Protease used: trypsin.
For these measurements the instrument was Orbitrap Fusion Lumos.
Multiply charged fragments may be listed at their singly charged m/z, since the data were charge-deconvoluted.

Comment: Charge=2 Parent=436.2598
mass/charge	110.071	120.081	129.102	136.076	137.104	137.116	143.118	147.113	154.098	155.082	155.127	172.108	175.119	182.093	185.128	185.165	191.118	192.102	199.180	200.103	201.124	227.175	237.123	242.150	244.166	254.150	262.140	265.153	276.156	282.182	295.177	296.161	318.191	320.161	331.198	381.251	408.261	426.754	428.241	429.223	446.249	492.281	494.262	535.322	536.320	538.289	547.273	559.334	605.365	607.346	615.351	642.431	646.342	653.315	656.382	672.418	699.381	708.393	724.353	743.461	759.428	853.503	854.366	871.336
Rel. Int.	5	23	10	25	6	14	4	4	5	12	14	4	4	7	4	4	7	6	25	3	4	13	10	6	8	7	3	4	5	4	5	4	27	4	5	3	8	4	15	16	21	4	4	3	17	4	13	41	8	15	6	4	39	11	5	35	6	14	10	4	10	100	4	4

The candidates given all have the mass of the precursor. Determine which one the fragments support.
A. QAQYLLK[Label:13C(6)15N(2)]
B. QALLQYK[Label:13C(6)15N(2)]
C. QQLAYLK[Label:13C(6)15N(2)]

The peptide is QALLQYK[Label:13C(6)15N(2)] (B). Matched b and y ions stand at 4 for A, 7 for B and 2 for C.

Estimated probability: 99%
Assignments:
- 136.076: imm(Y)
- 137.116: y1-H2O
- 155.127: y1
- 172.108: a2
- 182.093: b2-H2O
- 200.103: b2
- 295.177: b3-H2O
- 296.161: b3-NH3
- 318.191: y2
- 408.261: b4-H2O
- 428.241: y3-H2O
- 429.223: y3-NH3
- 446.249: y3
- 536.320: b5-H2O
- 559.334: y4
- 672.418: y5
- 699.381: b6-H2O
- 743.461: y6